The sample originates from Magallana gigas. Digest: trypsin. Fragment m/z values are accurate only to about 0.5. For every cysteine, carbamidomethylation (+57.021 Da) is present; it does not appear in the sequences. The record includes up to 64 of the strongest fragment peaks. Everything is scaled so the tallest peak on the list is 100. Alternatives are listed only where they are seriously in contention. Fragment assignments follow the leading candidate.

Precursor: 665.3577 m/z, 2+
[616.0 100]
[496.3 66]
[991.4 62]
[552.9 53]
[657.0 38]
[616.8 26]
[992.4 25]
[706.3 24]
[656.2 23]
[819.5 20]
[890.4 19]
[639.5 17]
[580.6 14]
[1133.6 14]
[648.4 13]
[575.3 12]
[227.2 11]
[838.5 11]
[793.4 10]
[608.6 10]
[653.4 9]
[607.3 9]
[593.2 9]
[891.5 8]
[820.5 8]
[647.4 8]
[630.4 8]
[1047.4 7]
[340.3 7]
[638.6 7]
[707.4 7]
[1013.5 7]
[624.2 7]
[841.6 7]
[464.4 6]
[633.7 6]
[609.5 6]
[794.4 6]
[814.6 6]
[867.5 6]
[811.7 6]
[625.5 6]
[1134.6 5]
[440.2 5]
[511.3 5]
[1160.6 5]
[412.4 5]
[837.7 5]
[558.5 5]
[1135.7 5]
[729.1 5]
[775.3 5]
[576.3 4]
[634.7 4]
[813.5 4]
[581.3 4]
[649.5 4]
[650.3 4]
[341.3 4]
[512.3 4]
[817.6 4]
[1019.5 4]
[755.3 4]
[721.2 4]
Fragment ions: 575.3 [y5], 706.3 [y6], 819.5 [y7], 890.4 [y8], 1019.5 [y9], 1133.6 [y10], 616.0 [y11++], 440.2 [b4], 511.3 [b5], 624.2 [b6], 755.3 [b7], 607.3 [b6-NH3], 656.2 [p-H2O++], 576.3 [y5 iso1], 707.4 [y6 iso1], 820.5 [y7 iso1], 891.5 [y8 iso1], 1134.6 [y10 iso1]
Proposed sequence: VPNEALMSLVEK, very high, 99%
Error: -0.1 ppm
Intensity explained: 34%
Cleavages seen: 7 of 11
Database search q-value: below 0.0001